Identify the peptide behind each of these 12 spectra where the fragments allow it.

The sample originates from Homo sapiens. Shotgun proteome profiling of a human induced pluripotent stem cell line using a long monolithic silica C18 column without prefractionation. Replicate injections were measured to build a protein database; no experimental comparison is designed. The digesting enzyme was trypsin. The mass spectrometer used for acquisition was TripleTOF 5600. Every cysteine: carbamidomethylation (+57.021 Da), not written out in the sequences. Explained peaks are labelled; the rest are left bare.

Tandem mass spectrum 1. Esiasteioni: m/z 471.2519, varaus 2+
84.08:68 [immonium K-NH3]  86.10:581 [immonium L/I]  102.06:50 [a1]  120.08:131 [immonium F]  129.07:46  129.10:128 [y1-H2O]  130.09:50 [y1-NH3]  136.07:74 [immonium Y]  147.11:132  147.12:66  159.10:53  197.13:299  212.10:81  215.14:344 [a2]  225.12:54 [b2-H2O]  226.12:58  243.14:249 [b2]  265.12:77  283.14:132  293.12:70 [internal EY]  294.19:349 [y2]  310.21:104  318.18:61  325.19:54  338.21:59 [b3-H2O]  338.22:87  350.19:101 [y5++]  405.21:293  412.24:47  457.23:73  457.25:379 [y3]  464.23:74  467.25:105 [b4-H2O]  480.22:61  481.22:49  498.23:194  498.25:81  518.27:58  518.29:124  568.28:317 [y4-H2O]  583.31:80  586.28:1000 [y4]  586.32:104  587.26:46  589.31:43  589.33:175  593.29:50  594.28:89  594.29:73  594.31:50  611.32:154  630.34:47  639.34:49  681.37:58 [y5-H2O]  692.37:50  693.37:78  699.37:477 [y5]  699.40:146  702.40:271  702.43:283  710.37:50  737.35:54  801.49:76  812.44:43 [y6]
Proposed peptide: ELIEYFK (90%)
Theoretical neutral mass: 940.4906 Da; Bonds covered: 5 of 6

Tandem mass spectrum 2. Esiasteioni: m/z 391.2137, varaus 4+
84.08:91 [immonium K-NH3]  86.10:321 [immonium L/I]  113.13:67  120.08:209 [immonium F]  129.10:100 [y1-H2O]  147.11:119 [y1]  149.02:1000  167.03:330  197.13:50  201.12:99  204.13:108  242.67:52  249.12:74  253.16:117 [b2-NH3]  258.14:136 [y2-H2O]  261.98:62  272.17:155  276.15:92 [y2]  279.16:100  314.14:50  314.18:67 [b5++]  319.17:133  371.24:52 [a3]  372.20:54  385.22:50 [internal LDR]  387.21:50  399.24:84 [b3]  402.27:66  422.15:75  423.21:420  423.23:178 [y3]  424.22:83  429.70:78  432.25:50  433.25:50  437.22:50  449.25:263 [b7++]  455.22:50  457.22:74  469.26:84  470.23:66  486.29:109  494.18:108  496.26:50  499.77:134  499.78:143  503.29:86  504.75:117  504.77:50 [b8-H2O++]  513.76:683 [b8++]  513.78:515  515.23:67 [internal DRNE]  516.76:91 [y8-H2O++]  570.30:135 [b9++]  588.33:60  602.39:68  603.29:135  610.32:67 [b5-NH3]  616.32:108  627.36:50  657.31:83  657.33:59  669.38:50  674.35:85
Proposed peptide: LRELDRNELFEK (75%)

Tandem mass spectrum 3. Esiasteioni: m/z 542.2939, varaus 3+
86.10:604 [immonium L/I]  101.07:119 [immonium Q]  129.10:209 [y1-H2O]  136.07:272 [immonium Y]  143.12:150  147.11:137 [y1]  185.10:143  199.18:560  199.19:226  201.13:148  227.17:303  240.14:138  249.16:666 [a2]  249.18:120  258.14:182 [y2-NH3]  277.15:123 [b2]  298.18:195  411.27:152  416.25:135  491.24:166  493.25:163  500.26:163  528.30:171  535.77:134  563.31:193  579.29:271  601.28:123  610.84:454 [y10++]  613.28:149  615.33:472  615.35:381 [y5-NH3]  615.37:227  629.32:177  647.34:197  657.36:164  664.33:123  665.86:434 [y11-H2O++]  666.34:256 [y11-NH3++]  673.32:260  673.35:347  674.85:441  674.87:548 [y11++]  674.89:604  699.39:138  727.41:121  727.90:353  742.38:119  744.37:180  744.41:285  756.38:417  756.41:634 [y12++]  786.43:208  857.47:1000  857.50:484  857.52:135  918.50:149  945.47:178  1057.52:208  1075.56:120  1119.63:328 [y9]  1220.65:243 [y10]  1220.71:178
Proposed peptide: IYQTTTERPFIQK (75%)

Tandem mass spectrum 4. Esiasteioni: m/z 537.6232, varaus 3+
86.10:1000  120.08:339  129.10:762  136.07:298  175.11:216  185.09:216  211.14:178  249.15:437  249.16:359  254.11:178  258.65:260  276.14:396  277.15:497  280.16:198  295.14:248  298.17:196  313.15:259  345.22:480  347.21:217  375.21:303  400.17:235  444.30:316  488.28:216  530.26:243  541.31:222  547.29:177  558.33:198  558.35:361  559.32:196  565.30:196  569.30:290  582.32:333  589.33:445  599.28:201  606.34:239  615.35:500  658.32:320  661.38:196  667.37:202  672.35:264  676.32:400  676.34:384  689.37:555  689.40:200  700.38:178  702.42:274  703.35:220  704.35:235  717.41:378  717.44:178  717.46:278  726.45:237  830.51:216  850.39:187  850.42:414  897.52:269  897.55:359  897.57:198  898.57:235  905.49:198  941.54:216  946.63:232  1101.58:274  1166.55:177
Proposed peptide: none found

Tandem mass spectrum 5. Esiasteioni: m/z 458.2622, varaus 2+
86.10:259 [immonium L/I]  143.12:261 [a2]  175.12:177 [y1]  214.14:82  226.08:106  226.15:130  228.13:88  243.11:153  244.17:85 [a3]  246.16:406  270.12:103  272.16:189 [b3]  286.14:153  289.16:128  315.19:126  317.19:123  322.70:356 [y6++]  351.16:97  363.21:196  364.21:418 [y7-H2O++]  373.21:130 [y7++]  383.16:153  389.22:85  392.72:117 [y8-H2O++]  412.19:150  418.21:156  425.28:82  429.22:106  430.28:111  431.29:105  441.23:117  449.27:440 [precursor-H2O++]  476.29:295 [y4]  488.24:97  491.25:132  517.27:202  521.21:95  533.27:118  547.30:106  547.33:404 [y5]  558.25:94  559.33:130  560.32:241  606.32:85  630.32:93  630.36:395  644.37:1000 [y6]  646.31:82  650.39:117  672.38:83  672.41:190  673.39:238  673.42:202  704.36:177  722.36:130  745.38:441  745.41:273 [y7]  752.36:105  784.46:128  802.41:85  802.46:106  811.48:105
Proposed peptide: LGTPALTSR (45%)

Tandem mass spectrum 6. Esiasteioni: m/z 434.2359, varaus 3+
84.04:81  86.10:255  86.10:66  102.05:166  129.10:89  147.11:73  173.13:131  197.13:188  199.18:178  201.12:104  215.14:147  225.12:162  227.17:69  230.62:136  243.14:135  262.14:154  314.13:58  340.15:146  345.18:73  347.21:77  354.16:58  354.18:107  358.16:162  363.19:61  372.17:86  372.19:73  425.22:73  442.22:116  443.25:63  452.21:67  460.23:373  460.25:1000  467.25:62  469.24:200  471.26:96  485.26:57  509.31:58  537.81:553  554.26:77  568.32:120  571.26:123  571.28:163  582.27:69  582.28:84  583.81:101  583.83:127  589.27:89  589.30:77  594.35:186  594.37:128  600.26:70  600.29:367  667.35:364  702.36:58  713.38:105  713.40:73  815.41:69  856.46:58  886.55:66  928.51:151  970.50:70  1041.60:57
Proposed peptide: no reliable match

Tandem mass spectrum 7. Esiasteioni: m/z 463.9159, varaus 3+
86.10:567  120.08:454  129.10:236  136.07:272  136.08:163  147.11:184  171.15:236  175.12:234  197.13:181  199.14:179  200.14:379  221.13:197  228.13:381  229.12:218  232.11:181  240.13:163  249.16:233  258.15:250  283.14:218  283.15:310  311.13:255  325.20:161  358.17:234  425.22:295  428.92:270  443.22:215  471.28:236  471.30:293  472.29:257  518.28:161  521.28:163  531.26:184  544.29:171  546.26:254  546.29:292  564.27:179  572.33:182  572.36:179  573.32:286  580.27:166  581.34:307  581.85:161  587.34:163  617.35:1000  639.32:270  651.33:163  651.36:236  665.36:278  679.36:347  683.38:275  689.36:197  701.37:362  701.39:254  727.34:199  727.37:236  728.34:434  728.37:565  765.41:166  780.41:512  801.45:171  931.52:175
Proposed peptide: no peptide assigned

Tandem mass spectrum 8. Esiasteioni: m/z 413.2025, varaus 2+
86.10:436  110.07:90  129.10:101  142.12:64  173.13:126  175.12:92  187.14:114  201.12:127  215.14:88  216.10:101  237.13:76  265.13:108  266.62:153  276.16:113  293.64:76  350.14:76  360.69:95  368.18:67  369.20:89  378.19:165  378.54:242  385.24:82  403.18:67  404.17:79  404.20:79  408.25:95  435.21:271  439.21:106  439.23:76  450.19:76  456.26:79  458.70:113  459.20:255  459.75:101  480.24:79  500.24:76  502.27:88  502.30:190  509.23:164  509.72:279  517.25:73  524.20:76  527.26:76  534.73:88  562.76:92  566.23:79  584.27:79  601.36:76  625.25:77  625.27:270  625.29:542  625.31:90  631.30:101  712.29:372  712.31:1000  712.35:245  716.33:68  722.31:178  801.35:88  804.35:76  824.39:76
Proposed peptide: none found

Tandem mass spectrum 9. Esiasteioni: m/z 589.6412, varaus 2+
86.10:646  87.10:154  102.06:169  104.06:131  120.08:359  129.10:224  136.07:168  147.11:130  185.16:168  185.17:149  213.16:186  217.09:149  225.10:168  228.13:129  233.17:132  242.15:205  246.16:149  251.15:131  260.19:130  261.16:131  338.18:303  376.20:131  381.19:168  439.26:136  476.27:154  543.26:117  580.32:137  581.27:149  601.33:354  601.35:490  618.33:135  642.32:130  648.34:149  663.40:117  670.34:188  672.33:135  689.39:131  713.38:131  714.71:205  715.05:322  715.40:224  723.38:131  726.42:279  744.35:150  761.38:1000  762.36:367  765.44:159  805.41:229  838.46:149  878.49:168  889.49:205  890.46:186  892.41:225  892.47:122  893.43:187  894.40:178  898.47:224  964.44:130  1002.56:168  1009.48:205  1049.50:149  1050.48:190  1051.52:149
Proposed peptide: no peptide assigned

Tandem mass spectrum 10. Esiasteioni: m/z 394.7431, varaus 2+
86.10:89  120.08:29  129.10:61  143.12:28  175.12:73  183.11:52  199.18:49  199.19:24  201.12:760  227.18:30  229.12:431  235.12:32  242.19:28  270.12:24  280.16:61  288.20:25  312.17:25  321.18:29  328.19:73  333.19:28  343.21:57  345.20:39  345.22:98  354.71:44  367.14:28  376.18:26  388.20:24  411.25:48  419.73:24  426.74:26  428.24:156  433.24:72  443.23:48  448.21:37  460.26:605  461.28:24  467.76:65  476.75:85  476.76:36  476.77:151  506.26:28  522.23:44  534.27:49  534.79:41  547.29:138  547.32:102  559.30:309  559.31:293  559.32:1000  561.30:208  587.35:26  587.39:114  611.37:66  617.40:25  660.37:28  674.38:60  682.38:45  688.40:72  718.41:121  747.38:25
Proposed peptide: no confident match

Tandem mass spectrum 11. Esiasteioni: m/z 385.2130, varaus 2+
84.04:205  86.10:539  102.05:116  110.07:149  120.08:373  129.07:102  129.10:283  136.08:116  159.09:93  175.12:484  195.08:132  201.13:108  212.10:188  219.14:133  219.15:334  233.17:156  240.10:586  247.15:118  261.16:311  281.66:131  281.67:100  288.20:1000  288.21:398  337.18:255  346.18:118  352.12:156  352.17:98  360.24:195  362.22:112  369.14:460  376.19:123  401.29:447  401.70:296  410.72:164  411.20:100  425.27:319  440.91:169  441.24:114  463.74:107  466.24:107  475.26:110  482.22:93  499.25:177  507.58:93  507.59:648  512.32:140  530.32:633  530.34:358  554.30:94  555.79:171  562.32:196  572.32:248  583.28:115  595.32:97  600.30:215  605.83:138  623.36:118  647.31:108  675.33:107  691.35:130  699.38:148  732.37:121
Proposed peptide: unassigned

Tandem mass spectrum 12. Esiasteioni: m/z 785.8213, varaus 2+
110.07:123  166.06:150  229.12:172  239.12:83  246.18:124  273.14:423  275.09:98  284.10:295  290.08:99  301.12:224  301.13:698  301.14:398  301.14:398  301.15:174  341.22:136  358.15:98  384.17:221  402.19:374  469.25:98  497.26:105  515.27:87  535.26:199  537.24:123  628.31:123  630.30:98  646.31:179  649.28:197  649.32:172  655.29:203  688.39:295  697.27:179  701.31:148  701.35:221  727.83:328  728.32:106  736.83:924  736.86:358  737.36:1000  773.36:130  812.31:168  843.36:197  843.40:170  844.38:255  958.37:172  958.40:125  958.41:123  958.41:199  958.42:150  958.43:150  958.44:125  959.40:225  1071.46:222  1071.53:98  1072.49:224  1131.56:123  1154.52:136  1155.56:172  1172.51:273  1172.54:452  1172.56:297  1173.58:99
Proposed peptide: not identified